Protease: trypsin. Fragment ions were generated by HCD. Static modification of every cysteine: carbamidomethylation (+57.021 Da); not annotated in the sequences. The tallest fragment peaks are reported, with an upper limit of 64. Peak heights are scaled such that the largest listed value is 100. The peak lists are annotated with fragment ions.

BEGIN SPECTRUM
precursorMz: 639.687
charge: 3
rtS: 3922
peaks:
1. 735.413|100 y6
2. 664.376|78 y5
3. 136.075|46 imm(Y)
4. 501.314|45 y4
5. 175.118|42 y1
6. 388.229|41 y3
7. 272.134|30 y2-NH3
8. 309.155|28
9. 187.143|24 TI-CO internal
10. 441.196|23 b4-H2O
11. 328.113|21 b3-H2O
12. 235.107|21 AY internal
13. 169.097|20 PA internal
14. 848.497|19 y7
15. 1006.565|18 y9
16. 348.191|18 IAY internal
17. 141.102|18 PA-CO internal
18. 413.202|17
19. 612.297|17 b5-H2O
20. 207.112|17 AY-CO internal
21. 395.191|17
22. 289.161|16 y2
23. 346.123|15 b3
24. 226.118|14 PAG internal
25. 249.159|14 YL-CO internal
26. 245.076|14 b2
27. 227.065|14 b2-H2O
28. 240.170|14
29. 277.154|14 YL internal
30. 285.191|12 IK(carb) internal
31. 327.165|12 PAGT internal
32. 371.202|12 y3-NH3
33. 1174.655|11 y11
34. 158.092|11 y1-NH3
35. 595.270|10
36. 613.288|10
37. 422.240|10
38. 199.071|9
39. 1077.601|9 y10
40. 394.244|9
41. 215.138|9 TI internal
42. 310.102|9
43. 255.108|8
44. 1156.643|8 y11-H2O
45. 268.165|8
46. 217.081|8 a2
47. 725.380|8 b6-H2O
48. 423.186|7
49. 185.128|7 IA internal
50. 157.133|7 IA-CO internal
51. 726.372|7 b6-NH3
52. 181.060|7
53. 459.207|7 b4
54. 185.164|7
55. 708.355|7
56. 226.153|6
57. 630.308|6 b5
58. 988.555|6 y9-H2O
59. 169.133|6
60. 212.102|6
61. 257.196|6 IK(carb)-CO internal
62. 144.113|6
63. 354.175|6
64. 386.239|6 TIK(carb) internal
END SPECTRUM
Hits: {"EDTIK(carb)LPAGTIAYLVNR": "strong"}
Monoisotopic mass: 1916.0367 Da
Bonds covered: 14 of 16
Observed mass: 1916.039 Da
Order not fixed by the main ion series: E1-D2, G9-T10